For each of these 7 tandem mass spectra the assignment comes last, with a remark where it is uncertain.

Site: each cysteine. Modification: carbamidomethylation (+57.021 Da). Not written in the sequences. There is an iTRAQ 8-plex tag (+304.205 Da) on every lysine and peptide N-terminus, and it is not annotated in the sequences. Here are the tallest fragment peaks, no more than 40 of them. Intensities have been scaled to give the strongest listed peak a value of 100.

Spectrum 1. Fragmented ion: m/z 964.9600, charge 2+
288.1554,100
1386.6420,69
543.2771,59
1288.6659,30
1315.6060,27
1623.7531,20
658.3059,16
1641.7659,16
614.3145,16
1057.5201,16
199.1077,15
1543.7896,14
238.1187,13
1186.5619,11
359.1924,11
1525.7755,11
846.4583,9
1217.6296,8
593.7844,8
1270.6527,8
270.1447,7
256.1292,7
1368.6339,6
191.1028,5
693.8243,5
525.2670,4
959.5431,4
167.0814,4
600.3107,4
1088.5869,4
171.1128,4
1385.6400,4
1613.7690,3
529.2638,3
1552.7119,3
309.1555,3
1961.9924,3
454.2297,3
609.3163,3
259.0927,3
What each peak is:
191.10: y2
288.16: y3
359.19: y4
543.28: y6
614.31: y7
1057.52: b8
1186.56: b9
1315.61: b10
1386.64: b11
1641.77: b14
270.14: y3-H2O
525.27: y6-H2O
846.46: b7-H3PO4
959.54: b8-H3PO4
1088.59: b9-H3PO4
1217.63: b10-H3PO4
1288.67: b11-H3PO4
1368.63: b11-H2O
1552.71: b13-H2O
1543.79: b14-H3PO4
1623.75: b14-H2O
1613.77: a14
171.11: internal PT-CO
199.11: internal PT
238.12: internal APS-H2O
256.13: internal APS
259.09: internal EE
454.23: internal PSAPT
Peptide: GTGGSS[Phospho]LLEEAPSAPTA, more likely than not; alternatively GTGGS[Phospho]SLLEEAPSAPTA, less likely
Localization is not certain.

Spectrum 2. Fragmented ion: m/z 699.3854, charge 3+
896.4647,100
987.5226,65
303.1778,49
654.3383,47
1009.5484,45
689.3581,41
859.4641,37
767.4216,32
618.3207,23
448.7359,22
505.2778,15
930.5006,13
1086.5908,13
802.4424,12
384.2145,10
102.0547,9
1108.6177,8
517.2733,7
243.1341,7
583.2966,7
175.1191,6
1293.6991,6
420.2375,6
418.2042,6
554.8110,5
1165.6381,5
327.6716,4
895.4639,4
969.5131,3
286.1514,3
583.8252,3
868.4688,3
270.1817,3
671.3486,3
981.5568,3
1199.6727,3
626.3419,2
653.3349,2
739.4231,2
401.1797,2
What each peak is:
175.12: y1
303.18: y2
418.20: y3
517.27: y4
618.32: y5
689.36: y6
802.44: y7
859.46: y8
930.50: y9
987.52: y10
1086.59: y11
1199.67: y12
420.24: b1
654.34: b3
767.42: b4
896.46: b5
1009.55: b6
1108.62: b7
1165.64: b8
1293.70: b10
286.15: y2-NH3
401.18: y3-NH3
671.35: y6-H2O
969.51: y10-H2O
626.34: a3
739.42: a4
868.47: a5
981.56: a6
243.13: internal IE
270.18: internal LVG
102.05: immonium E
Peptide: DYAIELVGAGLATVDQR with an M+1 precursor, almost certain
Monoisotopic mass: 2094.1264 Da; Residues whose order the peaks leave open: Y2-A3

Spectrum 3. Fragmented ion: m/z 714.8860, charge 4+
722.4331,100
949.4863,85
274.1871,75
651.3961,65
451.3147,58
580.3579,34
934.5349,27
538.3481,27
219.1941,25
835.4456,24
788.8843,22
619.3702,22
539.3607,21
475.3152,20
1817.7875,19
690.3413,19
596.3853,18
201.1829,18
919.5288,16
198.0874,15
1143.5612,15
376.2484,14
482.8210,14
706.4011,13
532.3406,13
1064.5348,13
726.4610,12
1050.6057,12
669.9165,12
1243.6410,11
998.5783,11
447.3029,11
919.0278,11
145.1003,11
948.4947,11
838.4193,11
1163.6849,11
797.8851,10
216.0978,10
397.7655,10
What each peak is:
451.31: y1
580.36: y2
651.40: y3
722.43: y4
1050.61: y7
1163.68: y8
376.25: b1
475.32: b2
532.34: b3
619.37: b4
706.40: b5
835.45: b6
949.49: b7
919.53: y6-NH3
198.09: internal NT-H2O
216.10: internal NT
Peptide: AVGSSQ[Deamidated]NP[Oxidation]SMVNTVLNTIAAEK, more likely than not; alternatively AVGSSQN[Deamidated]P[Oxidation]SMVNTVLNTIAAEK, less likely

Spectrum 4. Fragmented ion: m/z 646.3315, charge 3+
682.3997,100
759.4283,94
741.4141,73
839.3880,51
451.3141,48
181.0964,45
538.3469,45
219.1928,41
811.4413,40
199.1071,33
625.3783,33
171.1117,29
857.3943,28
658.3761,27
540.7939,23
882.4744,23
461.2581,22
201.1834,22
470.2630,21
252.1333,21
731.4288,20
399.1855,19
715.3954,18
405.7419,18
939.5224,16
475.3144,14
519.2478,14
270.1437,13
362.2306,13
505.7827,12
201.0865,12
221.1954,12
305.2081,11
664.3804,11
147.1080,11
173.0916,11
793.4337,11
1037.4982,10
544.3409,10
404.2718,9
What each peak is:
451.31: y1
538.35: y2
625.38: y3
682.40: y4
811.44: y5
882.47: y6
540.79: y8++
362.23: b1
475.31: b2
857.39: b6
664.38: y4-H2O
793.43: y5-H2O
544.34: b3-H3PO4
658.38: b5-H3PO4
759.43: b6-H3PO4
839.39: b6-H2O
1037.50: b8-H2O
171.11: internal TP-CO
173.09: internal TA
181.10: internal TP-H2O
199.11: internal TP
201.09: internal AE
252.13: internal PTA-H2O
270.14: internal PTA
399.19: internal PTAE
305.21: cleaved tag
Peptide: GIS[Phospho]GGTPTAEGSSK, almost certain
Monoisotopic mass: 1935.9764 Da; Residues whose order the peaks leave open: S3-T6, P7-T8

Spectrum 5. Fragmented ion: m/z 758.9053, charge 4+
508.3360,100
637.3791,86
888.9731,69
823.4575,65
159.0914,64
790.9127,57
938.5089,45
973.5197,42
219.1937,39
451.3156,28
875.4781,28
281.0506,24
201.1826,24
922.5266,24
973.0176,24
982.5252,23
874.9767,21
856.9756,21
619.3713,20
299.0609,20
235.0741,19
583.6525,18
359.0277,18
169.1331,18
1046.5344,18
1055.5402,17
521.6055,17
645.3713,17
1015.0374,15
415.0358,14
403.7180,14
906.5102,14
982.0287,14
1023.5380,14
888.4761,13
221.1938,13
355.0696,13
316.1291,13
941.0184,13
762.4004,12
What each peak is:
451.32: y1
508.34: y2
637.38: y3
823.46: y4
922.53: y5
645.37: b5++
762.40: b7++
790.91: b8++
888.97: b10++
938.51: b11++
982.03: b12++
1055.54: b13++
619.37: y3-H2O
403.72: y4-NH3++
973.02: b12-H2O++
1046.53: b13-H2O++
235.07: internal M[Oxidation]S
316.13: internal WE
159.09: immonium W
973.52: b12-H2O++ isotope
982.53: b12++ isotope
Peptide: LKEYM[Oxidation]M[Oxidation]SGPVVSM[Oxidation]VWEGK with an M+1 precursor, almost certain
Monoisotopic mass: 3030.5997 Da; Residues whose order the peaks leave open: L1-M5, M6-S7, P9-V10

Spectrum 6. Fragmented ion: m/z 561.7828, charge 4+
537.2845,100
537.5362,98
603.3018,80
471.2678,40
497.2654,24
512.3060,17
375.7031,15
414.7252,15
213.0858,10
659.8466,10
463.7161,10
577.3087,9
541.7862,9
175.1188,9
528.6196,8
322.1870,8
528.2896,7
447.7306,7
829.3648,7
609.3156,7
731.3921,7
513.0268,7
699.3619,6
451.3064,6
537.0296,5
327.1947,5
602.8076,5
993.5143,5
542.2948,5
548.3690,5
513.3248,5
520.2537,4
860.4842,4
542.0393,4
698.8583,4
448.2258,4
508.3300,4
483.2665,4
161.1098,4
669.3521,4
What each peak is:
175.12: y1
322.19: y2
829.36: y6
463.72: y7++
520.25: y8++
375.70: b4++
447.73: b6++
993.51: b7
497.27: b7++
603.30: b9++
659.85: b10++
731.39: y6-H3PO4
414.73: y7-H3PO4++
471.27: y8-H3PO4++
577.31: y10-H3PO4++
698.86: y13-H3PO4++
699.36: b11-H2O++
537.28: precursor-H3PO4++++
213.09: internal PD
448.23: b6++ isotope
537.54: precursor-H3PO4++++ isotope
Peptide: SRSDGSVPDLPPSRS[Phospho]FR, about even; alternatively SRSDGSVPDLPPS[Phospho]RSFR, about even
Localization is not certain.

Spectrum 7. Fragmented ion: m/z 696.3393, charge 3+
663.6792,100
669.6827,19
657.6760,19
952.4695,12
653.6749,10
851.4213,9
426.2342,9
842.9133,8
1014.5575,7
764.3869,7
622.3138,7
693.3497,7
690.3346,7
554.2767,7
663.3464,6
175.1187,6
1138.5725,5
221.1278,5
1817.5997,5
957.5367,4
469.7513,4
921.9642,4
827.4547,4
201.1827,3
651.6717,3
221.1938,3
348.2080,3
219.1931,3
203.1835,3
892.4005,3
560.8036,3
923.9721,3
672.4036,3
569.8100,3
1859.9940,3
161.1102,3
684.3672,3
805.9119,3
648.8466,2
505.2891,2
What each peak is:
175.12: y1
622.31: y6
693.35: y7
764.39: y8
851.42: y9
952.47: y10
1138.57: y12
348.21: b3++
426.23: b5-H3PO4++
469.75: b6-H3PO4++
648.85: b10-H3PO4++
684.37: b11-H3PO4++
663.68: precursor-H3PO4+++
690.33: precursor-H2O+++
Peptide: SFRSS[Phospho]SVTSAASSSVSR, about even; alternatively SFRS[Phospho]SSVTSAASSSVSR, less likely; alternatively SFRSSS[Phospho]VTSAASSSVSR, less likely; alternatively S[Phospho]FRSSSVTSAASSSVSR, less likely
Localization is not certain.

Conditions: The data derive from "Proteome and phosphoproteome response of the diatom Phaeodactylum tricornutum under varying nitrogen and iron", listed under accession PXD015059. The sample under study is from Phaeodactylum tricornutum. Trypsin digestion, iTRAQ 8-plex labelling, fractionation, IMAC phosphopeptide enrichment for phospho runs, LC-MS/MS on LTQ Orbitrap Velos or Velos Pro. Measured on LTQ Orbitrap Velos.